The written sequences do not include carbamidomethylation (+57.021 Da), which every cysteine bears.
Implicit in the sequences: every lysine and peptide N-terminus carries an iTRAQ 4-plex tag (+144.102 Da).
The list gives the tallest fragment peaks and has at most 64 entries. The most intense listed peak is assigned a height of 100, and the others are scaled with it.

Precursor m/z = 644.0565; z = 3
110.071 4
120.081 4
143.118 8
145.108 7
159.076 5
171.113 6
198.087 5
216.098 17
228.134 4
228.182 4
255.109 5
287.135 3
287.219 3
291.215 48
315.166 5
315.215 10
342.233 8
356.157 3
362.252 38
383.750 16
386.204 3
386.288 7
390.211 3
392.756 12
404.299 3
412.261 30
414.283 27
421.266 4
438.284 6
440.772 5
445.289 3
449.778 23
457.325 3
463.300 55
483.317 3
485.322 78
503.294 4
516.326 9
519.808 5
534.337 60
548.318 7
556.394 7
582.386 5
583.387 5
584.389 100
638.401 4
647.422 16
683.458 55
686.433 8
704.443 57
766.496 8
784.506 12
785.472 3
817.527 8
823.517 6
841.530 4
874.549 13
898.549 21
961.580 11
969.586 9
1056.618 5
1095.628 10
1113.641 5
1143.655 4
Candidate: GLVAVVTGGASGLGLATAK (prob. 99%)
Chemical formula: C80[13C]6H152N22[15N]2O25 | Share of listed intensity explained: 81% | Bonds covered: 17 of 18 | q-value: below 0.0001 | Protein: 3-hydroxyacyl-CoA dehydrogenase type-2 (Hsd17b10, A2AFQ2) | Protein's organism: Mus musculus | Order not fixed by the main ion series: G1-L2
Interpreted peaks: [(143.118, "internal VA-CO"), (145.108, "intact tag"), (159.076, "internal TG"), (171.113, "internal VA"), (198.087, "internal TGG-H2O"), (216.098, "internal TGG"), (228.134, "internal GLG"), (287.135, "internal TGGA"), (287.219, "a2"), (291.215, "y1"), (315.166, "internal VTGG"), (315.215, "b2"), (362.252, "y2"), (386.288, "a3"), (414.283, "b3"), (445.289, "y3-H2O"), (457.325, "a4"), (463.300, "y3"), (485.322, "b4"), (516.326, "y4-H2O"), (534.337, "y4"), (556.394, "a5"), (584.389, "b5"), (647.422, "y5"), (683.458, "b6"), (686.433, "y6-H2O"), (704.443, "y6"), (766.496, "b7-H2O"), (784.506, "b7"), (817.527, "y7"), (823.517, "b8-H2O"), (841.530, "b8"), (874.549, "y8"), (898.549, "b9"), (961.580, "y9"), (969.586, "b10"), (1056.618, "b11"), (1095.628, "b12-H2O"), (1113.641, "b12")]

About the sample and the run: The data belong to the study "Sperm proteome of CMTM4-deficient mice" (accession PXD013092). Sample organism: Mus musculus. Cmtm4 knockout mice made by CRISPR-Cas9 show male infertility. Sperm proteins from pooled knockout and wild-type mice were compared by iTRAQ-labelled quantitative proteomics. Experimental condition: material: sperm; itraq mix: Cmtm4 knockout and wild type. Protein digestion was performed with trypsin. Which instrument? Q Exactive.